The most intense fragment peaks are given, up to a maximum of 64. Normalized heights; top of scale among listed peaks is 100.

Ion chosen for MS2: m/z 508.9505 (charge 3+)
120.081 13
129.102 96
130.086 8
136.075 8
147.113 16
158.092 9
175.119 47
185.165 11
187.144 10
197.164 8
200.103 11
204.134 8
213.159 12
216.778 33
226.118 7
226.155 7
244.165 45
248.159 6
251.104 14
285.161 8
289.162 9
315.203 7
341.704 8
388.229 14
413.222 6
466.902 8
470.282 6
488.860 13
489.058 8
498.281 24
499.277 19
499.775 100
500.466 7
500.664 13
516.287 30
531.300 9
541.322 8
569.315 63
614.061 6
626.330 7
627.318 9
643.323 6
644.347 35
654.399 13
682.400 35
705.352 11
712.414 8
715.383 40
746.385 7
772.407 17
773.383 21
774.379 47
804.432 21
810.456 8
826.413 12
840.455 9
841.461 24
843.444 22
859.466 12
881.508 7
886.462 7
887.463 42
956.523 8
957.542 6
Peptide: ARAQAALQAQQVNR - 0.99
Mods: none
Formula: C62H109N25O20
Error: +1.0 ppm
Explained intensity: 35%
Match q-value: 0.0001
Protein: Transcription initiation factor TFIID subunit 6 (Taf6, Q62311)
Position in protein: 466-479
Stretches of unproven order: A1-A5
Interpreted peaks:
ion	m/z
y1-NH3	158.092
y1	175.119
b6^2+	285.161
y2	289.162
b7^2+	341.704
y3	388.229
a5	470.282
b5	498.281
y4	516.287
a6	541.322
b6	569.315
y5-NH3	627.318
y5	644.347
a7	654.399
b7	682.400
y6	715.383
b8	810.456
y7-NH3	826.413
y7	843.444
y8	956.523

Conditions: This sample is of Mus musculus origin. Digestion: trypsin. Fragmentation was carried out by HCD, with Q Exactive HF-X as the instrument.